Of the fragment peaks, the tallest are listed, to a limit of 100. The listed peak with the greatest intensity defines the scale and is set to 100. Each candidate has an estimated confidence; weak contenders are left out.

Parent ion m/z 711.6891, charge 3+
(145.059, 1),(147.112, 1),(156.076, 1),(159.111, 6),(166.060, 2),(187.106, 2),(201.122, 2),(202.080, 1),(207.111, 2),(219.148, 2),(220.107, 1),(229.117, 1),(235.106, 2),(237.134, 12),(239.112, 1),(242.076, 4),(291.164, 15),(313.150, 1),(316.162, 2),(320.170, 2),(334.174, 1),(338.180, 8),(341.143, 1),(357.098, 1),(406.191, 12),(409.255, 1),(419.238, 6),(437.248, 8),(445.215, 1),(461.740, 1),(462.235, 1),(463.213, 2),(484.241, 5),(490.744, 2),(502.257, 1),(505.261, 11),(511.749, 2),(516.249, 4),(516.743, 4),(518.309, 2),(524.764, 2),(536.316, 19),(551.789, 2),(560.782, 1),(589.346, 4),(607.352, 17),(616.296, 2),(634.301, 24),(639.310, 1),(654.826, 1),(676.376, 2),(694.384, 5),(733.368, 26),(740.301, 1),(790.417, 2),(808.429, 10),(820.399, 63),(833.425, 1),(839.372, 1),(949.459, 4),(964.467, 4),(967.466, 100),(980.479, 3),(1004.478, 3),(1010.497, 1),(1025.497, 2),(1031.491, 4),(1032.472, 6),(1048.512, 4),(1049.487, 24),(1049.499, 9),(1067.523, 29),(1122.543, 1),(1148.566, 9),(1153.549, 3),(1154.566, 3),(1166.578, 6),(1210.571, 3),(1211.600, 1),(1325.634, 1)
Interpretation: VHTVVASNN[Deamidated]GSVFSVEVDGSK 95%
Calculated monoisotopic mass: 2132.0386 Da; Error: +3.2 ppm; Matched intensity: 77%; Bonds covered: 17 of 20; From protein: Propionyl-CoA carboxylase alpha chain, mitochondrial (PCCA, P05165); Precursor neutral mass: 2132.045 Da
Identified fragments:
y1 147.112
y3 291.164
y4 406.191
y5 505.261
y6 634.301
y7 733.368
y8 820.399
y9 967.466
y9++ 484.241
b2 237.134
b3 338.180
b4 437.248
b5 536.316
b6 607.352
b7 694.384
b8 808.429
b9++ 462.235
b10 980.479
b10++ 490.744
b12 1166.578
y6-H2O 616.296
y9-H2O 949.459
y10-H2O++ 524.764
b3-H2O 320.170
b4-H2O 419.238
b5-H2O 518.309
b6-H2O 589.346
b7-H2O 676.376
b8-H2O 790.417
b11-H2O 1049.499
b12-H2O 1148.566
a4 409.255
GS internal 145.059
SV-CO internal 159.111
SV internal 187.106
TV internal 201.122
SN internal 202.080
FS-CO internal 207.111
VE internal 229.117
FS internal 235.106
HT internal 239.112
SVF-H2O internal 316.162
SVF internal 334.174
FSVE internal 463.213

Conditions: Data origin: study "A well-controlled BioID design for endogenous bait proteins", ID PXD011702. This one is from Homo sapiens. Sample conditions: strain: HCT116; material: cells; treatment: doxorubicin and biotin; dose: doxorubicin 1 µM; biotin 50 µM; time: 24 h; medium: McCoy's 5A with dialyzed FBS; extract: streptavidin enrichment of biotinylated proteins. Digestion was done with trypsin. The spectra were recorded on Q Exactive. Fragment m/z values are singly charged equivalents where a charge could be assigned, and as recorded otherwise.